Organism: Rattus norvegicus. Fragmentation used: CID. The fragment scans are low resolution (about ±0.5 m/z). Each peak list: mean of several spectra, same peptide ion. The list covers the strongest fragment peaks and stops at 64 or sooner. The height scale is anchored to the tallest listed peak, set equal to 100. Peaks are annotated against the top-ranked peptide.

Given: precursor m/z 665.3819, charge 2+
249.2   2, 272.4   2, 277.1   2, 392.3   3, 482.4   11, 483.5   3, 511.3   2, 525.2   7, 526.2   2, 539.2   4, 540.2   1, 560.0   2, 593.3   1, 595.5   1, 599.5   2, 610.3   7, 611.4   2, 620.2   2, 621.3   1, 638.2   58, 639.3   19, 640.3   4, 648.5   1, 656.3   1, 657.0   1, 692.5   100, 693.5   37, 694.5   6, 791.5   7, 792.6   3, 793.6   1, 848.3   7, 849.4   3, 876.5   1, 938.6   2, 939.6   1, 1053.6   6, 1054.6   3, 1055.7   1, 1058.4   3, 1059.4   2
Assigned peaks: 272.4 -> y2 +PR, 482.4 -> y4 +PL, 692.5 -> y6 +PI, 791.5 -> y7 +V, 938.6 -> y8 +F, 1053.6 -> y9 +D, 392.3 -> b3 +YID, 539.2 -> b4 +F, 638.2 -> b5 +V, 848.3 -> b7 +PI, 1058.4 -> b9 +PL, 620.2 -> b5-H2O, 610.3 -> a5, 483.5 -> y4+i, 540.2 -> b4+i, 621.3 -> b5-H2O+i, 639.3 -> b5+i, 693.5 -> y6+i, 792.6 -> y7+i, 849.4 -> b7+i, 939.6 -> y8+i, 1054.6 -> y9+i, 1059.4 -> b9+i
Rank 1: YIDFVPIPLPR
P(correct): 99%
Other contenders: none
PTMs: none; Elemental formula: C66H100N14O15; Theoretical neutral mass: 1328.7493 Da; Bond coverage: 6 of 10; Taxon: Rattus norvegicus; Residues the ladder does not order: Y1-I2, P6-I7, P8-L9, P10-R11